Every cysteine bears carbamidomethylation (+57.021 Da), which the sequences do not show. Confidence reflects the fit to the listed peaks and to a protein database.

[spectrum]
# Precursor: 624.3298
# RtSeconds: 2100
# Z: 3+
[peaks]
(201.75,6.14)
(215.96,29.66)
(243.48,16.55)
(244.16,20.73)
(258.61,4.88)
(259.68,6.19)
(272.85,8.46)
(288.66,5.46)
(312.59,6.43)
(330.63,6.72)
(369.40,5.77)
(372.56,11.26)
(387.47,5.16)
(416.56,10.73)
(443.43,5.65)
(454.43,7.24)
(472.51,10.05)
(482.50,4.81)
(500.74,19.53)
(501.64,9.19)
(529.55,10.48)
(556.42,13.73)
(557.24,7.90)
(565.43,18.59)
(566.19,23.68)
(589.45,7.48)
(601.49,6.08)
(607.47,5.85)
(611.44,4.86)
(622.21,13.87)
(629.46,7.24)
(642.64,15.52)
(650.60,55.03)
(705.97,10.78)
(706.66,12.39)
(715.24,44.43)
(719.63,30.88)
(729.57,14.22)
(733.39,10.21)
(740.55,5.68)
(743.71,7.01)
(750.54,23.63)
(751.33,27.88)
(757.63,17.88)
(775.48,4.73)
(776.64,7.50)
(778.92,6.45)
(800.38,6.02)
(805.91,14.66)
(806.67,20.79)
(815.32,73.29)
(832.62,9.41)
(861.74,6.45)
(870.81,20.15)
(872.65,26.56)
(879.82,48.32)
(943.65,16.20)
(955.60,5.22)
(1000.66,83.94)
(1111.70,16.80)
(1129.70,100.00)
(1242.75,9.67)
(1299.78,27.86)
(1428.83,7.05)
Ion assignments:
y3 +KLR 416.56
y4 +L 529.55
y5 +L 642.64
y6 +D 757.63
y7 +D 872.65
y8 +A 943.65
y8++ 472.51
y9 +G 1000.66
y10 +E 1129.70
y10++ 565.43
y11 +I 1242.75
y11++ 622.21
y12 +G 1299.78
y12++ 650.60
y13 +E 1428.83
y13++ 715.24
y14++ +A 750.54
y15++ +E 815.32
y16++ +E 879.82
b4 443.43
b6 +EG 629.46
y6-NH3 740.55
y10-H2O 1111.70
y10-H2O++ 556.42
y13-H2O++ 705.97
b6-H2O 611.44
b14-H2O++ 719.63
Putative IDs:
* IEEAEGIEGADDLLKLR (99%)
Modified residues: none
Explained intensity: 64%
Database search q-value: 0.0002
Neutral mass: 1869.968 Da
Order taken from the database: K15-R17

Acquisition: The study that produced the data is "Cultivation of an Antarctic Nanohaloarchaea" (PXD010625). Sample conditions: run type: fraction series; organism: Candidatus Nanohaloarchaeum antarcticus with Halorubrum lacusprofundi (enrichment co-culture); material: cells (whole cell protein extract); extract: SDS-PAGE gel slice, in-gel trypsin digest; fraction: gel slice 95-175 kDa. Enzyme: trypsin. The mass spectrometer was Orbitrap Fusion Lumos. Expect fragment mass errors of up to 0.5 m/z.